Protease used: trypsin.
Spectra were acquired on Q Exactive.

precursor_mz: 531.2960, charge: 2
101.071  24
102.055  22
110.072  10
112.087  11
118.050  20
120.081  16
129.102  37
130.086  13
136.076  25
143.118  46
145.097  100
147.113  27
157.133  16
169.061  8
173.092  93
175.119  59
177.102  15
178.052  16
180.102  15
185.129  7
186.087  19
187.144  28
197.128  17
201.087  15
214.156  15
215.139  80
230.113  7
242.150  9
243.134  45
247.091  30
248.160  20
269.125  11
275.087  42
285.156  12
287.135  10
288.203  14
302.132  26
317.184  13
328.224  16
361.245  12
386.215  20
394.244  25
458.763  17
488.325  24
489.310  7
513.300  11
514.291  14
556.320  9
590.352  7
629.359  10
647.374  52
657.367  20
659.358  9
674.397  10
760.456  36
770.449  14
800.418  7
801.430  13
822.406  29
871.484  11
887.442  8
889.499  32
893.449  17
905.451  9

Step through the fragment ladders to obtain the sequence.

Precursor: m/z 531.2960; charge: 2+; neutral mass: 1060.577 Da.

y ions: C-terminus first, starting mass water plus a proton (19.018):
y1 147.113: +128.095 = K
y2 248.160: +101.047 = T
y3 361.245: +113.085 = L/I
y5 590.352: +229.107 = perhaps Q + T (order unknown)
y6 647.374: +57.022 = G
y7 760.456: +113.082 = L/I
y8 889.499: +129.043 = E
Gap from the last y ion to MH+: 172.09 = perhaps A + T (order unknown)

b ions: N-terminus first, starting mass one proton (1.007):
b2 173.092: +172.085 = perhaps A + T (order unknown)
b3 302.132: +129.040 = E

From these steps alone: {172.085}ELG{229.107}LTK. Leu and Ile weigh the same, so both are written L.

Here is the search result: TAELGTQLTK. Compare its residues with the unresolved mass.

TA accounts for the 172.085 gap (calc. 172.085).
TQ accounts for the 229.107 gap (calc. 229.106).
Total: 1060.576 Da calculated, 1060.577 Da from the precursor.

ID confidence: confident, 99%
Assignments: y_1 (147.113), y_2 (248.160), y_3 (361.245), y_5 (590.352), y_6 (647.374), y_7 (760.456), y_8 (889.499), b_2 (173.092), b_3 (302.132), y_1-H2O (129.102), y_1-NH3 (130.086), y_6-H2O (629.359), y_8-H2O (871.484), a_2 (145.097), internal GTQ-H2O (269.125), internal GTQ (287.135), Q immonium (101.071), E immonium (102.055)